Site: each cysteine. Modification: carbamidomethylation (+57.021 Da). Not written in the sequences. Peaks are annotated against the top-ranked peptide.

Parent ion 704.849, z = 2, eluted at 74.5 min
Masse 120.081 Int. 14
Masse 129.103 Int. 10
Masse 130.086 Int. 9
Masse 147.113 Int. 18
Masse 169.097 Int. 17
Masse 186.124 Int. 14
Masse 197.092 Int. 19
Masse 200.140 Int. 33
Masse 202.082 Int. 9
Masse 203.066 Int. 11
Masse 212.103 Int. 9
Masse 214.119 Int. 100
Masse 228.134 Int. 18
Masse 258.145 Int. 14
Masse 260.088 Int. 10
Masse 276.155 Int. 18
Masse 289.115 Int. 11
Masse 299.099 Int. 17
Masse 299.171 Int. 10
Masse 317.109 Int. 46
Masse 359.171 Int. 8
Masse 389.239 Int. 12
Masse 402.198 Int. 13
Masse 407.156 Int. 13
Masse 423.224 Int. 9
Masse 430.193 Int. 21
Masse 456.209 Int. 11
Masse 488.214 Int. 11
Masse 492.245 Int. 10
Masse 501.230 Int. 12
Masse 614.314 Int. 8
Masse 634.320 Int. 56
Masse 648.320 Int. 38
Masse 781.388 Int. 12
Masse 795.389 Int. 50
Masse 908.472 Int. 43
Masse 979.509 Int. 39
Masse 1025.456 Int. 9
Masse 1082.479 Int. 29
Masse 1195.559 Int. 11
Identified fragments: 147.113 (y1 +K) | 276.155 (y2 +E) | 389.239 (y3 +I) | 648.320 (y6 +GSD) | 795.389 (y7 +F) | 908.472 (y8 +L) | 979.509 (y9 +A) | 203.066 (b2 +DS) | 317.109 (b3 +N) | 430.193 (b4 +L) | 501.230 (b5 +A) | 614.314 (b6 +L) | 129.103 (y1-18) | 130.086 (y1-17) | 258.145 (y2-18) | 299.099 (b3-18) | 289.115 (a3) | 402.198 (a4) | 200.140 (int NL-28) | 202.082 (int SN) | 228.134 (int NL) | 260.088 (int GSD) | 299.171 (int NLA) | 407.156 (int FGSD) | 120.081 (Imm-F)
Peptide call: DSNLALFGSDIEK
Reliability: confident
Mods: none
Elemental formula: C61H97N15O23
Calculated mass: 1407.6882 Da
Bonds covered: 9 of 12
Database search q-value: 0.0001
Measured neutral mass: 1407.683 Da
Likely co-fragmented peptide: VNLGDEFPNFEK (2+, m/z 704.84): 214.119 (b2) | 423.224 (y3) | 634.320 (y5) | 781.388 (y6) | 1025.456 (y8) | 1082.479 (y9) | 1195.559 (y10)

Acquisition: Peptides were generated by digestion with trypsin. Data acquired on Q Exactive.